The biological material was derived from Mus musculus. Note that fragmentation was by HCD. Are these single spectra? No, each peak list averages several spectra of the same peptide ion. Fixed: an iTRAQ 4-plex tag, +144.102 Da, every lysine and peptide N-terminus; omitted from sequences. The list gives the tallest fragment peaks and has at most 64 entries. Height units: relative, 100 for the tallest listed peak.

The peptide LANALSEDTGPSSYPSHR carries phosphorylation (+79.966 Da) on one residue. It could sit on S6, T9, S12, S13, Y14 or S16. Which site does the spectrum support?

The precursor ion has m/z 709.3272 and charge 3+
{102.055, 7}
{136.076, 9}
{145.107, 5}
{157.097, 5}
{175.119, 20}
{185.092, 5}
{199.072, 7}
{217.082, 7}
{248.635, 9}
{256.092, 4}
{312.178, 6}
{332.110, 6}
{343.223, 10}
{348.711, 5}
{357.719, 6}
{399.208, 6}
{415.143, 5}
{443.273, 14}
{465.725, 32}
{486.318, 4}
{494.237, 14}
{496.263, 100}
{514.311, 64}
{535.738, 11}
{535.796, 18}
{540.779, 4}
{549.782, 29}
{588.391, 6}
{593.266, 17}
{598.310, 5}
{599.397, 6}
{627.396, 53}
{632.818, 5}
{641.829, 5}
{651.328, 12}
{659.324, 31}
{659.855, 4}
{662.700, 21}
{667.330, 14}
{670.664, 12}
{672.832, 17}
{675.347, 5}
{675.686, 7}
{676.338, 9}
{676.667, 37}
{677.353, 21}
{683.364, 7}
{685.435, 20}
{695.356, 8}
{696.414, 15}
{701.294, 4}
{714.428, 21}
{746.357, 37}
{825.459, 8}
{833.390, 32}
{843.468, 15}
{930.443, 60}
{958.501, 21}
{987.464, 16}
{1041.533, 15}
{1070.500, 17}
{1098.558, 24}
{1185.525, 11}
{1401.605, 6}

Modification site T9, peptide LANALSEDT(+79.97)GPSSYPSHR. Supporting ion data: b6 at 714.428, b7 at 843.468 and b8 at 958.501. Fit: T9, not S6. Judged by y8++ at 465.725, y7 at 833.390 and y8 at 930.443, the fit is to T9 and not to S12. Modification at T9 explains y8++ at 465.725, y6 at 746.357 and y8 at 930.443; modification at S13 does not.

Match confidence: very strong, 99%
Assigned peaks:
y4: 496.26
b4: 514.31
y8: 930.44
b5: 627.40
p-H3PO4+++: 676.67
y6: 746.36
y8++: 465.73
y7: 833.39
y5: 659.32
b10-H3PO4: 1098.56
b6: 714.43
b8: 958.50
y1: 175.12
y10-H3PO4: 1070.50
y11-H3PO4++: 593.27
y9: 987.46
b7: 843.47
b6-H2O: 696.41
b9-H3PO4: 1041.53
y9++: 494.24
b3: 443.27
y11-H3PO4: 1185.53
imm. Y: 136.08
y4++: 248.64
b7-H2O: 825.46
internal SE: 217.08
imm. E: 102.06
internal SE-H2O: 199.07
y13-H3PO4: 1401.61
y2: 312.18
y3: 399.21
internal SED: 332.11
a5: 599.40
tag ion: 145.11
internal PS-CO: 157.10
internal PS: 185.09
a4: 486.32